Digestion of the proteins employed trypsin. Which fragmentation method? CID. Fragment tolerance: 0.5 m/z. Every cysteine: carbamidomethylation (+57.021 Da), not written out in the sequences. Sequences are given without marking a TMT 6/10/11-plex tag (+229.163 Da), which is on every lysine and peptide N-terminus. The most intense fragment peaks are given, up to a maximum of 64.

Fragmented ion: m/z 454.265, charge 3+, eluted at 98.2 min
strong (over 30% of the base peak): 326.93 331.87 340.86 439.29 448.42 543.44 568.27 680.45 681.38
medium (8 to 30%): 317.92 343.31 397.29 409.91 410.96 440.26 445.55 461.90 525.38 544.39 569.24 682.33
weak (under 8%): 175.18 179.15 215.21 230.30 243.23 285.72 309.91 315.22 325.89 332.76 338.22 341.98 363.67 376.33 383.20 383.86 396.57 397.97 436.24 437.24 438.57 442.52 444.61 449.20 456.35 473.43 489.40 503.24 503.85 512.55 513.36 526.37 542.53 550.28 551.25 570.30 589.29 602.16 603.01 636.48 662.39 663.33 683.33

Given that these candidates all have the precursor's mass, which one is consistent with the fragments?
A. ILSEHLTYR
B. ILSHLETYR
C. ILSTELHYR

It is B, ILSHLETYR. Matching b and y ions: 9 for A, 14 for B and 7 for C.

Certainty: 0.99
Peak labels: y1+ 175.18; y2+ 338.22; y3+ 439.29; y4+ 568.27; y5+ 681.38; y6++ 409.91; b1+ 343.31; b2+ 456.35; b3+ 543.44; b4+ 680.45; b4++ 340.86; b5++ 397.29; b6++ 461.90; b3-H2O+ 525.38; b4-H2O++ 331.87; precursor-H2O+++ 448.42; y3+ isotope 440.26; b3-H2O+ isotope 526.37; b3+ isotope 544.39; y4+ isotope 569.24; y5+ isotope 682.33